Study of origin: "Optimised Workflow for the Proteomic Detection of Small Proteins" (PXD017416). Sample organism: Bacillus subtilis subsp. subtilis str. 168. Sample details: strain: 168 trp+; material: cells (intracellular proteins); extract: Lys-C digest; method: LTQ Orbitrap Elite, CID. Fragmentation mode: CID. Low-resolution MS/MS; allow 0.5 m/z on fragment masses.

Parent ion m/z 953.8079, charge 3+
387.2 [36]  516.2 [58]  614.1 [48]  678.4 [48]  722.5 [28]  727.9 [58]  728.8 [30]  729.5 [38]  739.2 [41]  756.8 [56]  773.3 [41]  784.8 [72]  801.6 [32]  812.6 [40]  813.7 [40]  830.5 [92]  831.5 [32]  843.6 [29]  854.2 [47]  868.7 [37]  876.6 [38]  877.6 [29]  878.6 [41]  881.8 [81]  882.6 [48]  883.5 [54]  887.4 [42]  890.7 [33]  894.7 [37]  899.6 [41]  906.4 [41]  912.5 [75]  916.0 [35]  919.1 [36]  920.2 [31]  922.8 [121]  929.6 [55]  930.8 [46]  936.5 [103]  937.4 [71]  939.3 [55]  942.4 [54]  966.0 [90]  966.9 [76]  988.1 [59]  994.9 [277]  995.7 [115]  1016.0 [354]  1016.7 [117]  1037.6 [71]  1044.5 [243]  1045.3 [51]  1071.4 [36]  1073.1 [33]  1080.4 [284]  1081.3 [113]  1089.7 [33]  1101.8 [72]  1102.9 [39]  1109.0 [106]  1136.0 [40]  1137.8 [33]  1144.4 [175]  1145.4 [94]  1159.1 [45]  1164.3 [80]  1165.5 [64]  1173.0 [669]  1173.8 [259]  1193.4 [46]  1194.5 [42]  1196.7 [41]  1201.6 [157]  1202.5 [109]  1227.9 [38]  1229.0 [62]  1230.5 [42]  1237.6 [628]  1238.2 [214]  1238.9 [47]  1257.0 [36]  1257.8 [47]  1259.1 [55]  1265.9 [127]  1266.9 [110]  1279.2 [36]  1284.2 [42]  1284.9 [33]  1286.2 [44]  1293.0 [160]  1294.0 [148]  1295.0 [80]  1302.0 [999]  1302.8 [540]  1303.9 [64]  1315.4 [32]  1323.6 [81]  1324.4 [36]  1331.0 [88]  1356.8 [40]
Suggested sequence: (cam)-SLEEGQEVSFEIVEGNRGPQASNVVK
Conf.: moderate, 65%
Could also be: none in contention
Precursor neutral mass: 2858.402 Da
Labelled peaks: b3 (387.2); b4 (516.2); b7 (830.5); b7 isotope (831.5); y9-H2O (881.8); y9 (899.6); y17 2+ (922.8); b8 (929.6); y18 2+ (966.0); y19 2+ (1016.0); b9 (1016.7); y20 2+ (1080.4); y21 2+ (1144.4); y22 2+ (1173.0); y23 2+ (1237.6); y24-H2O 2+ or b11 (1293.0); y24 2+ (1302.0)